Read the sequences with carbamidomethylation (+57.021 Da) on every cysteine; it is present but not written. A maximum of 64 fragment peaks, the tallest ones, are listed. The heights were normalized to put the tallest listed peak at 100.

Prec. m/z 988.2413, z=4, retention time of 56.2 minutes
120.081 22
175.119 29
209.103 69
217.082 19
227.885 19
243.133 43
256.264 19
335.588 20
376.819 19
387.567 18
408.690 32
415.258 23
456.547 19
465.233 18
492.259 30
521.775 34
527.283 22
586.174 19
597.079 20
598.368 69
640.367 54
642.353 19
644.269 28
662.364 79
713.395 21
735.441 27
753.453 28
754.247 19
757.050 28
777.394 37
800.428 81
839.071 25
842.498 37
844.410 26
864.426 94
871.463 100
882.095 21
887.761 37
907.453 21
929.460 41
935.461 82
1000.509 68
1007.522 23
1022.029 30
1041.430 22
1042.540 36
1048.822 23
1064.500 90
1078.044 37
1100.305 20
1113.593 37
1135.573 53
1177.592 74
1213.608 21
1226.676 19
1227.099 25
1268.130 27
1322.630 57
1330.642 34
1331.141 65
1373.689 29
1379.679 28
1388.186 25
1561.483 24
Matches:
  AHGGENIHIISKIENQEGLNNFDEILEASDGIM[+15.9949]VAR, highly likely
Chemical formula: C168H269N49O59S
Calculated mass: 3948.9276 Da
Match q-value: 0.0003
Source protein: Pyruvate kinase I (pykF, P0AD62)
Position in protein: 209-244
Protein's organism: Escherichia coli
Precursor neutral mass: 3948.936 Da
Order not fixed by the main ion series: A1-H2, G3-H8, S11-Q16, E17-N20, F22-D23, G31-I32, M33-A35
Annotated peaks: 120.081: imm. F, 175.119: y1, 209.103: b2, 243.133: internal IE, 408.690: b8^2+, 465.233: b9^2+, 492.259: y4, 521.775: b10^2+, 598.368: y6-64, 662.364: y6, 713.395: y7-64, 757.050: b21^3+, 777.394: y7, 800.428: y8-64, 844.410: b23^3+, 864.426: y8, 871.463: b16^2+, 929.460: b9, 935.461: y9, 1000.509: y10-64, 1042.540: b10, 1064.500: y10, 1078.044: b20^2+, 1113.593: y11-64, 1177.592: y11, 1226.676: y12-64, 1330.642: b24^2+, 1331.141: b24^2+ isotope

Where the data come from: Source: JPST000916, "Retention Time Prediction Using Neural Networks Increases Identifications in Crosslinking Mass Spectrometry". Species sampled: Escherichia coli. Sample details: material: Fanconi anaemia monoubiquitin ligase complex; extract: SCX fractionation; fraction: SCX 25 to 28. The digest was prepared with trypsin. Instrument of acquisition: Q Exactive.